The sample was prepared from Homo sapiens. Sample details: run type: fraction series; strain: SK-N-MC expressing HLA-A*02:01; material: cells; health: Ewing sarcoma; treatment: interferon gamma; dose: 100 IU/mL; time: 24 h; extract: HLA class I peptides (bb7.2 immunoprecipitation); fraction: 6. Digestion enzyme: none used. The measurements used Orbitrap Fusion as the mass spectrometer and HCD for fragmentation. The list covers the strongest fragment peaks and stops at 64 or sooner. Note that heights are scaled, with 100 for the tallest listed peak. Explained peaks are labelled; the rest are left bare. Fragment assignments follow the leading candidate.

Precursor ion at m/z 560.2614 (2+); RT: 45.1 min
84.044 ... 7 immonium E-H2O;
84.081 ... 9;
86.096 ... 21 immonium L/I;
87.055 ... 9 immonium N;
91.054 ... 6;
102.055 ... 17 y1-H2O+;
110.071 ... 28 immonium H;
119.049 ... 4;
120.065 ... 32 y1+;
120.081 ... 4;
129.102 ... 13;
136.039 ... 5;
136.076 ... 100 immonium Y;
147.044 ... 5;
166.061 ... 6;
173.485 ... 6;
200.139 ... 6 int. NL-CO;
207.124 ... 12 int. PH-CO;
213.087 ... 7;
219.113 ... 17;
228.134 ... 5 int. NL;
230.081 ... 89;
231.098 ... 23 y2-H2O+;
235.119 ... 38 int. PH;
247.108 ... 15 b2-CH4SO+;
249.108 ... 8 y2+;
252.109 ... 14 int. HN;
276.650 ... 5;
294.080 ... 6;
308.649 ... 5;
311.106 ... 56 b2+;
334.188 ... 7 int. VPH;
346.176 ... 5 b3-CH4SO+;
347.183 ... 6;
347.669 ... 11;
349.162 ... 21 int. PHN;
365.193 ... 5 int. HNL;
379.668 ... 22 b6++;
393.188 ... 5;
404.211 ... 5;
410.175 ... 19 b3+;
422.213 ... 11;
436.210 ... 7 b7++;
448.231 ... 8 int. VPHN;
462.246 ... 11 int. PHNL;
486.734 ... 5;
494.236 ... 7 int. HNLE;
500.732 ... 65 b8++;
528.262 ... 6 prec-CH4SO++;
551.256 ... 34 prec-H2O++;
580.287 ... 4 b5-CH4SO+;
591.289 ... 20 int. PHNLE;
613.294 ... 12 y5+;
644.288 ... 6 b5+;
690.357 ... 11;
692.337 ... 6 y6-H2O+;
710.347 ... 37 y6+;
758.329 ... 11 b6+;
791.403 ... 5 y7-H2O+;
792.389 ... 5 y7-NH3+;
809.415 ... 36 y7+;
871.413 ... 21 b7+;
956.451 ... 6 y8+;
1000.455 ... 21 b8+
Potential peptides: {"YM[Oxidation]VPHNLET": "99%"}
PTMs: oxidation on M2
Elemental formula: C49H74N12O16S
Matched intensity: 77%
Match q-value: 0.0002
From protein: Sister chromatid cohesion protein PDS5 homolog B (PDS5B, Q9NTI5)
Position in protein: 462-470
Precursor neutral mass: 1118.508 Da